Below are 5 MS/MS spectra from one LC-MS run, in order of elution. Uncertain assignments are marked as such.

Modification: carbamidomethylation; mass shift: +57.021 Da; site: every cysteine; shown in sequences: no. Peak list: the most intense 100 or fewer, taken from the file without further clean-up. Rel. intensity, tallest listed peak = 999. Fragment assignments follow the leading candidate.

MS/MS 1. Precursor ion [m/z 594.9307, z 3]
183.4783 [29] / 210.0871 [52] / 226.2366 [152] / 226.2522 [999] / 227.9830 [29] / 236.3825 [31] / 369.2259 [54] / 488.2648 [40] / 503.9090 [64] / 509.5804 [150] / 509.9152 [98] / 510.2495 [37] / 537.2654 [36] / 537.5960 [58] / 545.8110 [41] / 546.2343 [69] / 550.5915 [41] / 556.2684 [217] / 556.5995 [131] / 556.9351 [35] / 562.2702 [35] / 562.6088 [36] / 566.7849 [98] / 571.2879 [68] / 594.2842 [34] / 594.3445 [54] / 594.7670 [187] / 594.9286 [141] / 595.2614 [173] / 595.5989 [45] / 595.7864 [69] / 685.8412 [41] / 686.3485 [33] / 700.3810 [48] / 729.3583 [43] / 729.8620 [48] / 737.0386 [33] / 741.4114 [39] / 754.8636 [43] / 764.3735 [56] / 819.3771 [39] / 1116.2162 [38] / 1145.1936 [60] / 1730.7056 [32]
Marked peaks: 369.23: y3, 488.26: y8++, 562.27: p-H3PO4+++, 562.61: p-H3PO4+++ isotope, 594.93: p+++, 595.26: p+++ isotope, 595.60: p+++ 2nd isotope, 685.84: y12++, 686.35: y12++ isotope, 729.36: y13++, 729.86: y13++ isotope, 741.41: y6
First choice: GTS[Phospho]SGSNHPHQMLPPR
Certainty: 0.55
Alternatives: GT[Phospho]SSGSNHPHQMLPPR (prob. 0.30)

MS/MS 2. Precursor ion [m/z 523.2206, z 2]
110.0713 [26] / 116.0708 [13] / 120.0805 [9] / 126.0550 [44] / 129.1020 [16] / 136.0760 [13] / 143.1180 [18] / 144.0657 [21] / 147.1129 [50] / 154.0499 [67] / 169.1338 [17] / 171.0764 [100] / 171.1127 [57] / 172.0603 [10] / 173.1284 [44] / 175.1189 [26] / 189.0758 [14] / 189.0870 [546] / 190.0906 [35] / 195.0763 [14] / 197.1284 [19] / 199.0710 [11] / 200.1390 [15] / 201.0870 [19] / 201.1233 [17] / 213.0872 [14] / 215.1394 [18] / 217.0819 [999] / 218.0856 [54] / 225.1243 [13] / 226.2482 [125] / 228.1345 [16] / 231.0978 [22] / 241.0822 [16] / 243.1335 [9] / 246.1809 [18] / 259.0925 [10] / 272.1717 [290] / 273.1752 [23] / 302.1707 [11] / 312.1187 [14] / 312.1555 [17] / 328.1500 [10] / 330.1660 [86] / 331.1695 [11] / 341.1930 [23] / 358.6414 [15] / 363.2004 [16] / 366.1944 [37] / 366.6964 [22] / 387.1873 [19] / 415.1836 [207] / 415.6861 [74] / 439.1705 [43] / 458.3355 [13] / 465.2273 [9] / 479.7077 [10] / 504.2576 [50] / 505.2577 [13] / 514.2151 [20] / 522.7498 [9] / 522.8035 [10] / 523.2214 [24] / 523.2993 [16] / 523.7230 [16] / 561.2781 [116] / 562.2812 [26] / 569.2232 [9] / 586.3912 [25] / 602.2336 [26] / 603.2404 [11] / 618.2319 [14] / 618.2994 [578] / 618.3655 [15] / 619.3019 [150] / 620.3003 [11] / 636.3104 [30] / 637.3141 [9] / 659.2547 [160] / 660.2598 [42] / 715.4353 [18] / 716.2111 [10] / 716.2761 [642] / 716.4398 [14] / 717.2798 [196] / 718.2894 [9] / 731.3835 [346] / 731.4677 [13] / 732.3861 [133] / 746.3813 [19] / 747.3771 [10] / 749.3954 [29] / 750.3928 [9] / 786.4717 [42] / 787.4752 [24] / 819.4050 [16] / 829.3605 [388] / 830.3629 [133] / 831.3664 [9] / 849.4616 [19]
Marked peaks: 136.08: immonium Y, 143.12: int LG-CO, 171.11: int LG, 175.12: y1, 189.09: a2, 190.09: a2 isotope, 199.07: b2-H2O, 215.14: int EL-CO, 217.08: b2, 218.09: b2 isotope, 225.12: int EL-H2O, 228.13: int LGG, 243.13: int EL, 272.17: y2, 273.18: y2 isotope, 302.17: a3, 312.16: b3-H2O, 330.17: b3, 331.17: b3 isotope, 341.19: y3-H3PO4, 358.64: y6++, 366.19: y7-H3PO4++, 366.70: y7-H3PO4++ isotope, 387.19: b4, 415.18: y7++, 415.69: y7++ isotope, 439.17: y3, 479.71: y8++, 504.26: y4-H3PO4, 505.26: y4-H3PO4 isotope, 514.22: p-H2O++, 523.22: p++, 523.72: p++ isotope, 561.28: y5-H3PO4, 562.28: y5-H3PO4 isotope, 602.23: y4, 603.24: y4 isotope, 618.30: y6-H3PO4, 619.30: y6-H3PO4 isotope, 620.30: y6-H3PO4 2nd isotope, 659.25: y5, 660.26: y5 isotope, 716.28: y6, 717.28: y6 isotope, 718.29: y6 2nd isotope, 731.38: y7-H3PO4, 732.39: y7-H3PO4 isotope, 829.36: y7, 830.36: y7 isotope, 831.37: y7 2nd isotope
First choice: SELGGYS[Phospho]PR
Certainty: 0.99
Mods: phosphorylation on S7; Precursor error: -1.0 ppm

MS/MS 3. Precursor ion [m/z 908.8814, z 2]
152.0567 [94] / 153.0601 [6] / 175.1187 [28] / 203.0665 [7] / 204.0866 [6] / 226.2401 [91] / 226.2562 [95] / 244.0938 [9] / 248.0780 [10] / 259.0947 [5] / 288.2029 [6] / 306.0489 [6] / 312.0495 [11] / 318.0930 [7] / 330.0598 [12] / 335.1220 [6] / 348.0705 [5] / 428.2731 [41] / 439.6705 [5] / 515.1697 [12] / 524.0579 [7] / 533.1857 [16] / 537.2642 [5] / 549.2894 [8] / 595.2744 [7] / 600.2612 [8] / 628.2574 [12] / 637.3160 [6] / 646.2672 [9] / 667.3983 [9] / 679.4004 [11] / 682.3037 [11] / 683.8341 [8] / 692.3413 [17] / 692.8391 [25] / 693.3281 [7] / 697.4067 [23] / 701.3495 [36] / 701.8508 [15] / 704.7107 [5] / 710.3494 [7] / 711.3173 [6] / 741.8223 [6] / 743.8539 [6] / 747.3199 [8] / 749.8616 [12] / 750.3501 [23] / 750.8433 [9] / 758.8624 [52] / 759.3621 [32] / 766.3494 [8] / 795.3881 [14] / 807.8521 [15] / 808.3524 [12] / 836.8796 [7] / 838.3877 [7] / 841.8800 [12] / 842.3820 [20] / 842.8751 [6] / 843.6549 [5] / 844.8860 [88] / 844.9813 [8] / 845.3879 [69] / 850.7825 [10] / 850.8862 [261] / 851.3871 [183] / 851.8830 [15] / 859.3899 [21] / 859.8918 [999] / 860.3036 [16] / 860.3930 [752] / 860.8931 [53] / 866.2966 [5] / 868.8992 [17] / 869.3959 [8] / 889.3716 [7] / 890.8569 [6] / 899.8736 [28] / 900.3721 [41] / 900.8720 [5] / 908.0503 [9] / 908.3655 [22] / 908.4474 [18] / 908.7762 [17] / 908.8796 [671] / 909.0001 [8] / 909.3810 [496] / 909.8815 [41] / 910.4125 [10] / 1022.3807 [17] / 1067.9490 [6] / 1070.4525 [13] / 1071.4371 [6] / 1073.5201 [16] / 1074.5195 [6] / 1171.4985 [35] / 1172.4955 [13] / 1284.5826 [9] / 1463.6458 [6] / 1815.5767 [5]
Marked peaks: 175.12: y1, 203.07: b2, 244.09: int DQ, 318.09: b3, 428.27: y3, 515.17: b5-H2O, 533.19: b5, 537.26: y9-H3PO4++, 595.27: y4, 628.26: b6-H2O, 637.32: y11-H3PO4++, 646.27: b6, 682.30: y5, 697.41: y6-H3PO4, 701.35: y12-H3PO4++, 701.85: y12-H3PO4++ isotope, 741.82: y12-NH3++, 747.32: b7, 750.35: y12++, 758.86: y13-H3PO4++, 759.36: y13-H3PO4++ isotope, 795.39: y6, 807.85: y13++, 808.35: y13++ isotope, 859.89: p-H3PO4++, 860.39: p-H3PO4++ isotope, 860.89: p-H3PO4++ 2nd isotope, 899.87: p-H2O++, 900.37: p-NH3++, 900.87: p-NH3++ isotope, 908.88: p++, 909.38: p++ isotope, 909.88: p++ 2nd isotope, 1022.38: b9, 1070.45: y8, 1073.52: y9-H3PO4, 1074.52: y9-H3PO4 isotope, 1171.50: y9, 1172.50: y9 isotope, 1284.58: y10
First choice: SDDQSITCDISS[Phospho]PRR
Certainty: 0.85
Alternatives: SDDQSITCDIS[Phospho]SPRR (prob. 0.15)
Mods: phosphorylation on S12; Precursor error: +1.3 ppm

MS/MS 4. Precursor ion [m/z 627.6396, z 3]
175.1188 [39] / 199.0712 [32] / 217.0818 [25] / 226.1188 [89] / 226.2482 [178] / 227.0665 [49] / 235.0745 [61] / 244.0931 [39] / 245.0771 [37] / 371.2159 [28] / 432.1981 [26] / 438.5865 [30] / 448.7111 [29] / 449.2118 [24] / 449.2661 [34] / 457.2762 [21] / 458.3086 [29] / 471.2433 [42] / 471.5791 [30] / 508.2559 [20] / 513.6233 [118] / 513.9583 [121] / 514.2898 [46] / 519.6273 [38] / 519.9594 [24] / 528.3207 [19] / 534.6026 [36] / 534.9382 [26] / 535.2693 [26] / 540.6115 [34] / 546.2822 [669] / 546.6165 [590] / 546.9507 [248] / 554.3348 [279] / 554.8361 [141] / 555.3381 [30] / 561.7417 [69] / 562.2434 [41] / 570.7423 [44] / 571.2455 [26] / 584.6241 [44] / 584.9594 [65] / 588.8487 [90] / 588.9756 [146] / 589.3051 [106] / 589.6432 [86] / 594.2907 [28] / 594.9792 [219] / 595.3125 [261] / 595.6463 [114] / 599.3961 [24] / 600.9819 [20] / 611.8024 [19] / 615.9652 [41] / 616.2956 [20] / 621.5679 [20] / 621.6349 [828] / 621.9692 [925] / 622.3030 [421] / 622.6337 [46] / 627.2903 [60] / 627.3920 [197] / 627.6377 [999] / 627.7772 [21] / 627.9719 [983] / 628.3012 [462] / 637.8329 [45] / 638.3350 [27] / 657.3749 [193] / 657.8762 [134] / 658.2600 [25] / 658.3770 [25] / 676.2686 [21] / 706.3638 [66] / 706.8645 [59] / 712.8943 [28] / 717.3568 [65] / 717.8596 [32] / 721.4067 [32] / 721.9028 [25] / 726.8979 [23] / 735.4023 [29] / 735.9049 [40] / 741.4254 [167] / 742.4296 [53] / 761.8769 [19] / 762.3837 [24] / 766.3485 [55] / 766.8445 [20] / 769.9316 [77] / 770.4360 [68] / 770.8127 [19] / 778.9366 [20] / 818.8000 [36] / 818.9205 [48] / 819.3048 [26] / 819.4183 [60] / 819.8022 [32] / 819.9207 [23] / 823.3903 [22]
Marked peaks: 175.12: y1, 217.08: a2, 226.12: int PQ, 227.07: b2-H2O, 245.08: b2, 371.22: y7++, 449.27: y8++, 458.31: y4, 546.28: y14+++, 546.62: y14+++ isotope, 546.95: y14+++ 2nd isotope, 554.33: y10++, 554.84: y10++ isotope, 555.34: y10++ 2nd isotope, 561.74: b9-H2O++, 562.24: b9-H2O++ isotope, 570.74: b9++, 571.25: b9++ isotope, 584.62: y15+++, 584.96: y15+++ isotope, 588.85: y11-H3PO4++, 594.98: p-H3PO4+++, 595.31: p-H3PO4+++ isotope, 595.65: p-H3PO4+++ 2nd isotope, 621.63: p-H2O+++, 621.97: p-H2O+++ isotope, 622.30: p-H2O+++ 2nd isotope, 622.63: p-H2O+++ 3rd isotope, 627.64: p+++, 627.97: p+++ isotope, 628.30: p+++ 2nd isotope, 637.83: y11++, 638.34: y11++ isotope, 657.37: y12-H3PO4++, 657.88: y12-H3PO4++ isotope, 658.38: y12-H3PO4++ 2nd isotope, 676.27: b6-H3PO4, 706.36: y12++, 706.86: y12++ isotope, 721.41: y13-H3PO4++, 721.90: y13-H3PO4++ isotope, 741.43: y7, 742.43: y7 isotope, 761.88: y13-NH3++, 762.38: y13-NH3++ isotope, 769.93: y14-H3PO4++, 770.44: y14-H3PO4++ isotope, 818.92: y14++, 819.42: y14++ isotope, 819.92: y14++ 2nd isotope
First choice: EDPQHS[Phospho]PLRPGEIGLR
Certainty: 0.99
Mods: phosphorylation on S6; Precursor error: +1.5 ppm

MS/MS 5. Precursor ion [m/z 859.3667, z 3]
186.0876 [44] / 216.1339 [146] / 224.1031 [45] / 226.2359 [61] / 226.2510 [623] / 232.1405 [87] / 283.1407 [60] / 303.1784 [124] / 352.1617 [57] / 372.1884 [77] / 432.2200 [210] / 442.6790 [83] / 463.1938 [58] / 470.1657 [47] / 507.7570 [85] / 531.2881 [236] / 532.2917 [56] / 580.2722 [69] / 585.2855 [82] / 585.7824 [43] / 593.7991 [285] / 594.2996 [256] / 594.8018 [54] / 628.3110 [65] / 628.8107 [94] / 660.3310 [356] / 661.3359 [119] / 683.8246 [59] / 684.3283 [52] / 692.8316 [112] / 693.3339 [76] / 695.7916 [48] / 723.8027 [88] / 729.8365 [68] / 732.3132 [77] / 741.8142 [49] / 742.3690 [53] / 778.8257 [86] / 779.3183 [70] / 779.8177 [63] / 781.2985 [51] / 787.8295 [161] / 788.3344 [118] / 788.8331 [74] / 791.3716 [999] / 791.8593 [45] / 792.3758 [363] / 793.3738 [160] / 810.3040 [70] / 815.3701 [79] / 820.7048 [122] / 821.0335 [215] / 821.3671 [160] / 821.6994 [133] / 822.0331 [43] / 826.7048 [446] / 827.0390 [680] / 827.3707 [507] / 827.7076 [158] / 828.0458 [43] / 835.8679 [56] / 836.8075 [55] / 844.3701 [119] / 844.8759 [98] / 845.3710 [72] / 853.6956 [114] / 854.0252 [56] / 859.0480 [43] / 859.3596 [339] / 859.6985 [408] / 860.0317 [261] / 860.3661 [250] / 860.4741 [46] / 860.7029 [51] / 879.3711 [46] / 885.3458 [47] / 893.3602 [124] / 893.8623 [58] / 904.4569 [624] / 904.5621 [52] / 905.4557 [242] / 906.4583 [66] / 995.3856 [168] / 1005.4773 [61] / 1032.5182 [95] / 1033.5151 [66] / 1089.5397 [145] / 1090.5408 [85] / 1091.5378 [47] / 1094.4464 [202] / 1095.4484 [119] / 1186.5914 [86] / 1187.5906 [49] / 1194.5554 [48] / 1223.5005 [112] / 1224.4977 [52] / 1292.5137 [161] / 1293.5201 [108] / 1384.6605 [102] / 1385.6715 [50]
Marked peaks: 186.09: int GQ, 216.13: b2, 232.14: y2, 283.14: int PGQ, 303.18: y3, 372.19: b4-H3PO4, 432.22: y4, 470.17: b4, 507.76: y9-H2O++, 531.29: y5, 532.29: y5 isotope, 585.29: y11-NH3++, 585.78: y11-NH3++ isotope, 593.80: y11++, 594.30: y11++ isotope, 594.80: y11++ 2nd isotope, 628.31: y12-H3PO4++, 628.81: y12-H3PO4++ isotope, 660.33: y6, 661.34: y6 isotope, 692.83: y13-H3PO4++, 693.33: y13-H3PO4++ isotope, 723.80: b14-H3PO4++, 741.81: y13++, 742.37: y14-H3PO4++, 787.83: b15-H3PO4++, 788.33: b15-H3PO4++ isotope, 788.83: b15-H3PO4++ 2nd isotope, 791.37: y7, 792.38: y7 isotope, 793.37: y7 2nd isotope, 810.30: b7, 826.70: p-H3PO4+++, 827.04: p-H3PO4+++ isotope, 827.37: p-H3PO4+++ 2nd isotope, 827.71: p-H3PO4+++ 3rd isotope, 836.81: b15++, 844.37: b16-H3PO4++, 844.88: b16-H3PO4++ isotope, 845.37: b16-H3PO4++ 2nd isotope, 853.70: p-NH3+++, 854.03: p-NH3+++ isotope, 859.36: p+++, 859.70: p+++ isotope, 860.03: p+++ 2nd isotope, 860.37: p+++ 3rd isotope, 893.36: b16++, 893.86: b16++ isotope, 904.46: y8, 905.46: y8 isotope, 906.46: y8 2nd isotope, 995.39: b9, 1032.52: y9, 1033.52: y9 isotope, 1089.54: y10, 1090.54: y10 isotope, 1091.54: y10 2nd isotope, 1094.45: b10, 1095.45: b10 isotope, 1186.59: y11, 1187.59: y11 isotope, 1223.50: b11, 1224.50: b11 isotope, 1292.51: b12-H3PO4, 1293.52: b12-H3PO4 isotope, 1384.66: y13-H3PO4, 1385.67: y13-H3PO4 isotope
First choice: SKSS[Phospho]PENGQVES[Phospho]PGQIMEVEAGR
Certainty: 0.75
Alternatives: SKS[Phospho]SPENGQVES[Phospho]PGQIMEVEAGR (prob. 0.20)

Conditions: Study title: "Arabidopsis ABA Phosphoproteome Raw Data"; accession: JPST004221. Species of origin: Arabidopsis thaliana. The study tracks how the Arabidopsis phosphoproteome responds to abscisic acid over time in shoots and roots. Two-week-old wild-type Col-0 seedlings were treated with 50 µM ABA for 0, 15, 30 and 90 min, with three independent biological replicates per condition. The sample: strain: Col-0; genotype: wild type; material: root; treatment: abscisic acid (ABA); dose: 50 µM; time: 0 min; extract: phosphopeptide enrichment (HAMMOC). Digested with trypsin. Data were collected with HCD fragmentation on Q Exactive.